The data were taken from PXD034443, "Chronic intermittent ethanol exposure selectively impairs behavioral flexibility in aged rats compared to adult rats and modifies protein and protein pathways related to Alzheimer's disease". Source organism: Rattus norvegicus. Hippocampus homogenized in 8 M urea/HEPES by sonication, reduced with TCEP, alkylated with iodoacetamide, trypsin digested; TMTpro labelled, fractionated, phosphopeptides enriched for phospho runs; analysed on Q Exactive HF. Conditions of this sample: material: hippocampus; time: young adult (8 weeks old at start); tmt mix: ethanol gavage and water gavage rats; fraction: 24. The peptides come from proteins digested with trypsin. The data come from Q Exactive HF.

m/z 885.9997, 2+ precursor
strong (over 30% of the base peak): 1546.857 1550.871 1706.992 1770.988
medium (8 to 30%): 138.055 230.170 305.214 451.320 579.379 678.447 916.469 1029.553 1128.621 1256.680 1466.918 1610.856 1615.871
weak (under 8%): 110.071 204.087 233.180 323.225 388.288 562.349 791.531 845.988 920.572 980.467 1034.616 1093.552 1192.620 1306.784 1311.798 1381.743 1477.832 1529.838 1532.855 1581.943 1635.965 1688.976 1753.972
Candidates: {"[+42.0106]-M[+15.9949]DK[+304.2071]NELVQK[+304.2071]": "99%"}
Modified residues: acetylation on the N-terminus, oxidation on M1, a TMTpro tag on K3 and a TMTpro tag on K9; Monoisotopic mass: 1769.9843 Da; Share of listed intensity explained: 38%; Protein: 14-3-3 protein zeta/delta (Ywhaz, P63102); Organism: Rattus norvegicus
Interpreted peaks: 451.320 is y1 +K[+304.2071] | 579.379 is y2 +Q | 678.447 is y3 +V | 791.531 is y4 +L | 920.572 is y5 +E | 1034.616 is y6 +N | 1466.918 is y7 +K[+304.2071] | 1581.943 is y8 +D | 980.467 is b5 | 1093.552 is b6 +L | 1192.620 is b7 +V | 562.349 is y2-17 | 916.469 is b5-64 | 1029.553 is b6-64 | 1128.621 is b7-64 | 1256.680 is b8-64 | 1770.988 is precursor | 305.214 is cleaved tag